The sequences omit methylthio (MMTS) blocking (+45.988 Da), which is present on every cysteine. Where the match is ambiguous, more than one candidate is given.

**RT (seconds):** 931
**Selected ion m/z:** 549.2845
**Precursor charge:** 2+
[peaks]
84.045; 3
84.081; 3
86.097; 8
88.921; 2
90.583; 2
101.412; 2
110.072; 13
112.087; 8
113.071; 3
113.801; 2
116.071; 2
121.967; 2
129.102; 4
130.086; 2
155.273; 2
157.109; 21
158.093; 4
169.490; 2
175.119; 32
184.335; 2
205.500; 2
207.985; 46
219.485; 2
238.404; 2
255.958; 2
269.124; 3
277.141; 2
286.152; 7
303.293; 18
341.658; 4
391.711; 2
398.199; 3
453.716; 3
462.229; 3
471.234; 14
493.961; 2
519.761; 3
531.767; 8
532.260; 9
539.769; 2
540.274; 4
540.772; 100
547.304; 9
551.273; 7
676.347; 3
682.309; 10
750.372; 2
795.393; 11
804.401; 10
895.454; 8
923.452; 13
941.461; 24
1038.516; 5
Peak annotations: imm(E-H2O) 84.05 | imm(L/I) 86.10 | imm(H) 110.07 | imm(R-NH3) 112.09 | y1-H2O 157.11 | y1-NH3 158.09 | y1 175.12 | b2-NH3 277.14 | y2-NH3 286.15 | b5++ 341.66 | b6++ 398.20 | b7-NH3++ 453.72 | b7++ 462.23 | y7++ 471.23 | precursor-H2O++ 540.27 | precursor-NH3++ 540.77 | y4 547.30 | b4 551.27 | y5 676.35 | b5 682.31 | b6 795.39 | y6 804.40 | a7 895.45 | b7 923.45 | y7 941.46
Peptide: RHQEMLQR [0.99]
Elemental formula: C44H76N18O13S | Calculated monoisotopic mass: 1096.5560 Da | Mass error: -1.4 ppm | Share of listed intensity explained: 70% | Cleavages seen: 7 of 7 | Protein match: Inner centromere protein (Incenp, Q9WU62) | Measured neutral mass: 1096.554 Da

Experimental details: The sample analysed here came from Mus musculus. Anti-FLAG M2 co-immunoprecipitation from nuclear extracts of Tbl1x-3xFlag trophoblast stem cells; on-bead trypsin/LysC digestion; nano RSLC coupled to Orbitrap Fusion Lumos or Q Exactive HF. Sample details: strain: TSGFP trophoblast stem cell line; material: trophoblast stem cells; genotype: Tbl1x-3xFlag overexpression; treatment: PD0325901; dose: 3 µM; extract: anti-FLAG co-immunoprecipitation of nuclear extract, on-bead digest; method: Q Exactive HF. Cleavage enzyme: trypsin. Acquired with HCD fragmentation.